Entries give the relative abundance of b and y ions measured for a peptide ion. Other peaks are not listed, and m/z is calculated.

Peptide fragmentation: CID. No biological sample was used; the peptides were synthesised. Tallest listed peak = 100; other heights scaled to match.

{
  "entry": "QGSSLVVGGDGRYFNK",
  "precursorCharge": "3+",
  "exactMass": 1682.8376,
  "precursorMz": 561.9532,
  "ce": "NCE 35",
  "moz": [186.087, 261.156, 273.119, 286.147, 360.151, 364.198, 392.709, 408.224, 450.222, 473.235, 478.733, 507.244, 571.287, 572.304, 606.312, 638.818, 662.854, 671.372, 706.370, 712.352, 728.394, 749.886, 769.373, 778.397, 784.410, 785.415, 899.437, 900.442, 956.458, 957.464, 1013.480, 1112.548, 1113.565, 1211.617, 1276.628],
  "int": [1, 1, 1, 1, 1, 1, 36, 1, 2, 1, 10, 100, 2, 1, 91, 2, 21, 1, 12, 1, 2, 21, 7, 12, 4, 3, 1, 1, 1, 1, 1, 1, 1, 1, 1],
  "ann": ["b2", "y2", "b3", "y4²⁺", "b4", "y5²⁺", "y6²⁺", "y3", "y7²⁺", "b5", "y8²⁺", "y9²⁺", "y4", "b6", "y11²⁺", "b13²⁺", "y12²⁺", "b7", "y13²⁺", "b14²⁺", "b8", "y14²⁺", "b15²⁺", "y15²⁺", "y6", "b9", "y7", "b10", "y8", "b11", "y9", "y10", "b12", "y11", "b13"]
}

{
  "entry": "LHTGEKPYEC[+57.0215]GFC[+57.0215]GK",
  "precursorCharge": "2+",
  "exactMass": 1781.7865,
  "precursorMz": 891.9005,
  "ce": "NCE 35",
  "moz": [251.150, 352.198, 364.165, 382.208, 409.219, 429.168, 511.233, 528.261, 538.262, 559.226, 568.255, 608.277, 623.273, 666.357, 710.322, 716.305, 728.285, 763.410, 766.829, 790.337, 818.848, 835.359, 857.328, 926.473, 1020.391, 1055.516, 1117.444, 1215.546, 1245.539, 1272.568, 1374.582, 1419.636, 1431.603, 1532.651, 1579.667, 1636.688, 1669.710],
  "int": [3, 7, 8, 1, 2, 1, 3, 1, 15, 1, 8, 2, 3, 21, 4, 3, 19, 4, 55, 6, 11, 21, 12, 5, 4, 15, 100, 5, 25, 2, 5, 12, 27, 27, 2, 1, 1],
  "ann": ["b2", "b3", "y3", "b7²⁺", "b4", "y7²⁺", "y4", "b9²⁺", "b5", "y9²⁺", "y5", "b10²⁺", "y10²⁺", "b6", "b12²⁺", "y12²⁺", "y6", "b7", "y13²⁺", "b13²⁺", "b14²⁺", "y14²⁺", "y7", "b8", "y8", "b9", "y9", "b10", "y10", "b11", "y11", "b12", "y12", "y13", "b13", "b14", "y14"]
}

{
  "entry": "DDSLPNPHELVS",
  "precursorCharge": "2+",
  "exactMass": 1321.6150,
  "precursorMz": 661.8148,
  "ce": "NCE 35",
  "moz": [205.118, 231.061, 318.093, 318.202, 341.182, 398.203, 431.177, 438.696, 447.245, 503.217, 503.272, 528.230, 546.788, 559.759, 584.304, 604.301, 609.293, 642.273, 681.357, 739.326, 795.400, 876.385, 892.452, 1005.427, 1005.536, 1092.568, 1118.511, 1207.595, 1217.580],
  "int": [2, 4, 10, 10, 1, 1, 13, 1, 22, 6, 6, 4, 14, 8, 3, 6, 73, 13, 14, 2, 5, 3, 100, 5, 5, 1, 11, 1, 2],
  "ann": ["y2", "b2", "b3", "y3", "y6²⁺", "y7²⁺", "b4", "b8²⁺", "y4", "b9²⁺", "y9²⁺", "b5", "y10²⁺", "b10²⁺", "y5", "y11²⁺", "b11²⁺", "b6", "y6", "b7", "y7", "b8", "y8", "b9", "y9", "y10", "b10", "y11", "b11"]
}

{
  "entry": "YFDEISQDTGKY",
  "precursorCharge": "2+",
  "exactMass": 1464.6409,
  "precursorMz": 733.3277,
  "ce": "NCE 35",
  "moz": [310.176, 311.139, 356.169, 367.198, 426.166, 456.227, 468.245, 555.209, 578.262, 583.272, 642.791, 651.796, 668.293, 711.331, 755.325, 798.363, 883.383, 911.447, 998.410, 1040.490, 1099.458, 1155.516, 1156.479, 1284.574, 1302.585],
  "int": [4, 15, 1, 11, 17, 1, 16, 24, 1, 19, 6, 4, 43, 16, 6, 100, 11, 29, 12, 15, 13, 53, 30, 9, 3],
  "ann": ["y2", "b2", "y6²⁺", "y3", "b3", "y8²⁺", "y4", "b4", "y10²⁺", "y5", "b11²⁺", "y11²⁺", "b5", "y6", "b6", "y7", "b7", "y8", "b8", "y9", "b9", "y10", "b10", "b11", "y11"]
}

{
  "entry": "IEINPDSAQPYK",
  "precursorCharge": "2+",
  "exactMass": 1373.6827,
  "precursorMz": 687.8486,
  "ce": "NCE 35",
  "moz": [243.134, 310.176, 347.182, 356.218, 407.229, 453.222, 470.261, 510.243, 535.287, 566.785, 606.325, 631.307, 682.341, 693.357, 769.373, 808.384, 840.410, 905.436, 968.468, 1019.479, 1065.521, 1132.563, 1228.584, 1261.606],
  "int": [28, 2, 1, 10, 41, 11, 26, 6, 5, 23, 4, 4, 1, 2, 1, 4, 4, 100, 18, 38, 1, 27, 3, 1],
  "ann": ["b2", "y2", "y6²⁺", "b3", "y3", "y8²⁺", "b4", "y9²⁺", "y4", "y10²⁺", "y5", "y11²⁺", "b6", "y6", "b7", "y7", "b8", "y8", "b9", "y9", "b10", "y10", "b11", "y11"]
}

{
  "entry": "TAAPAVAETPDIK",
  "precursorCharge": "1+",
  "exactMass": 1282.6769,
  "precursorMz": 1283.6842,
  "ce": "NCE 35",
  "moz": [375.224, 412.219, 472.277, 511.287, 573.324, 582.325, 702.367, 711.367, 773.404, 812.415, 872.472, 909.468, 943.509, 1024.495, 1040.562, 1111.599, 1137.579, 1182.636],
  "int": [1, 2, 32, 12, 39, 8, 23, 17, 34, 46, 19, 1, 4, 26, 100, 37, 27, 4],
  "ann": ["y3", "b5", "y4", "b6", "y5", "b7", "y6", "b8", "y7", "b9", "y8", "b10", "y9", "b11", "y10", "y11", "b12", "y12"]
}

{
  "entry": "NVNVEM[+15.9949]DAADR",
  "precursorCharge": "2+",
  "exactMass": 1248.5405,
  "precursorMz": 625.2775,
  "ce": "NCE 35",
  "moz": [175.119, 214.119, 274.127, 290.146, 328.162, 347.645, 361.183, 412.166, 427.230, 432.220, 461.700, 518.722, 547.247, 556.273, 568.256, 694.282, 703.308, 818.335, 823.325, 889.372, 922.393, 960.409, 1036.436, 1075.436, 1135.505],
  "int": [1, 19, 1, 7, 13, 1, 11, 1, 22, 7, 1, 30, 12, 6, 9, 19, 5, 4, 80, 6, 27, 4, 100, 4, 1],
  "ann": ["y1", "b2", "y5²⁺", "y2", "b3", "y6²⁺", "y3", "y7²⁺", "b4", "y4", "y8²⁺", "y9²⁺", "y5", "b5", "y10²⁺", "y6", "b6", "b7", "y7", "b8", "y8", "b9", "y9", "b10", "y10"]
}

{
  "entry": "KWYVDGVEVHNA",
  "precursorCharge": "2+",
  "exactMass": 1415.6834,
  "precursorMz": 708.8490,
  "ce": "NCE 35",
  "moz": [204.098, 315.182, 334.672, 341.157, 363.182, 375.184, 420.696, 424.719, 440.225, 470.230, 478.245, 489.240, 538.774, 569.268, 577.313, 607.304, 644.801, 664.325, 668.336, 692.340, 725.358, 749.362, 840.385, 848.430, 939.453, 977.473, 1076.541, 1102.516, 1213.600, 1288.596, 1327.643],
  "int": [1, 6, 1, 22, 1, 1, 1, 1, 16, 1, 7, 1, 1, 19, 16, 36, 8, 100, 4, 41, 35, 2, 33, 20, 28, 28, 48, 43, 12, 33, 1],
  "ann": ["y2", "b2", "y6²⁺", "y3", "y7²⁺", "b6²⁺", "y8²⁺", "b7²⁺", "y4", "y9²⁺", "b3", "b8²⁺", "b9²⁺", "y5", "b4", "b10²⁺", "y11²⁺", "b11²⁺", "y6", "b5", "y7", "b6", "y8", "b7", "y9", "b8", "b9", "y10", "b10", "y11", "b11"]
}

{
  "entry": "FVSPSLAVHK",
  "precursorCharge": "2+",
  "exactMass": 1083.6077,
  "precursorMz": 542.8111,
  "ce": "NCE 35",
  "moz": [247.144, 284.172, 284.184, 327.700, 334.176, 376.227, 383.240, 419.743, 431.229, 454.277, 469.277, 518.261, 567.361, 631.345, 654.393, 702.382, 751.446, 801.451, 838.478, 937.547, 938.509],
  "int": [22, 3, 3, 1, 17, 8, 2, 100, 1, 5, 5, 1, 2, 1, 4, 2, 39, 2, 75, 2, 5],
  "ann": ["b2", "y2", "y5²⁺", "y6²⁺", "b3", "y7²⁺", "y3", "y8²⁺", "b4", "y4", "y9²⁺", "b5", "y5", "b6", "y6", "b7", "y7", "b8", "y8", "y9", "b9"]
}

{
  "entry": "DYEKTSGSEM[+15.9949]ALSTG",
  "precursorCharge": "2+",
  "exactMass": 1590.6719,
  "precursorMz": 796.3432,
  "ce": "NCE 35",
  "moz": [264.119, 279.098, 377.203, 391.172, 408.140, 434.688, 448.240, 499.209, 536.235, 572.727, 595.276, 608.245, 637.283, 657.298, 664.787, 708.303, 724.315, 724.318, 738.830, 758.827, 781.336, 811.350, 868.368, 868.372, 955.404, 997.411, 1056.451, 1144.446, 1184.546, 1215.483, 1313.589, 1328.568, 1415.599],
  "int": [12, 5, 3, 1, 8, 1, 5, 1, 9, 4, 12, 17, 19, 14, 76, 49, 38, 38, 6, 19, 13, 5, 33, 33, 18, 17, 17, 17, 13, 26, 2, 100, 15],
  "ann": ["y3", "b2", "y4", "b7²⁺", "b3", "b8²⁺", "y5", "b9²⁺", "b4", "b10²⁺", "y6", "b11²⁺", "b5", "y13²⁺", "b12²⁺", "b13²⁺", "b6", "y7", "y14²⁺", "b14²⁺", "b7", "y8", "b8", "y9", "y10", "b9", "y11", "b10", "y12", "b11", "y13", "b12", "b13"]
}

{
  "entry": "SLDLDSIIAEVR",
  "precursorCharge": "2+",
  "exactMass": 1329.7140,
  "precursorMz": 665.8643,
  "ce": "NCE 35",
  "moz": [201.123, 274.187, 316.150, 394.237, 403.230, 429.234, 474.267, 508.293, 544.261, 565.806, 587.351, 622.348, 631.293, 700.435, 744.377, 787.467, 857.461, 902.494, 928.499, 1015.578, 1057.541, 1130.605, 1156.610],
  "int": [6, 21, 23, 1, 39, 15, 73, 2, 29, 9, 100, 4, 16, 23, 36, 46, 36, 60, 26, 19, 17, 46, 13],
  "ann": ["b2", "y2", "b3", "y7²⁺", "y3", "b4", "y4", "y9²⁺", "b5", "y10²⁺", "y5", "y11²⁺", "b6", "y6", "b7", "y7", "b8", "y8", "b9", "y9", "b10", "y10", "b11"]
}